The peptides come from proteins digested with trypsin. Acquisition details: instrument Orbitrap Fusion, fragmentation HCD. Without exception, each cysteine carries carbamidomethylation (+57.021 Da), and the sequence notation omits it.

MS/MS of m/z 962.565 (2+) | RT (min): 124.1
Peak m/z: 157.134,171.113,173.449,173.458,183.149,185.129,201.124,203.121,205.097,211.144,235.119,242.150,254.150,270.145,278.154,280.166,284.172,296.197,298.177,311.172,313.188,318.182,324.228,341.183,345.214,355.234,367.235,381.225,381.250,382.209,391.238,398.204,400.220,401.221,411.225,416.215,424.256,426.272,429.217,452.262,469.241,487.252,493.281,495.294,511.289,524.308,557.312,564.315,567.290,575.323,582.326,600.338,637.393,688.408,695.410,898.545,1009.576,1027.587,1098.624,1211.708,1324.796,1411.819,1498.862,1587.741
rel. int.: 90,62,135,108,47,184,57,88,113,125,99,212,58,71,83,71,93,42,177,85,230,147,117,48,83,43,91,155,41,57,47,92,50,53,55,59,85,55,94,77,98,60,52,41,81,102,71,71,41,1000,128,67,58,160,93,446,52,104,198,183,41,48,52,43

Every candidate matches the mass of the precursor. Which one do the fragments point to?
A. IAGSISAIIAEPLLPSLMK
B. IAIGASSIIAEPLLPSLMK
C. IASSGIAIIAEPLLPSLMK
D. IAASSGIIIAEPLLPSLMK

Select B (IAIGASSIIAEPLLPSLMK). Matches among the b and y ions: 12 for A, 15 for B, 12 for C and 12 for D.

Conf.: 0.99
Matched peaks: y2 at 278.154 | y3 at 391.238 | y5 at 575.323 | y6 at 688.408 | y8 at 898.545 | y9 at 1027.587 | y10 at 1098.624 | y11 at 1211.708 | y12 at 1324.796 | y13 at 1411.819 | y14 at 1498.862 | b2 at 185.129 | b4 at 355.234 | b5 at 426.272 | b7 at 600.338 | y5-H2O at 557.312 | y9-H2O at 1009.576 | b6-H2O at 495.294 | b7-H2O at 582.326 | b8-H2O at 695.410 | a2 at 157.134 | internal-IG at 171.113 | internal-PL-CO at 183.149 | internal-SI at 201.124 | internal-PL at 211.144 | internal-AIG at 242.150 | internal-LPS-H2O at 280.166 | internal-LPS at 298.177 | internal-AIGA at 313.188 | internal-PLL at 324.228 | internal-IAEP at 411.225 | internal-PSLM at 429.217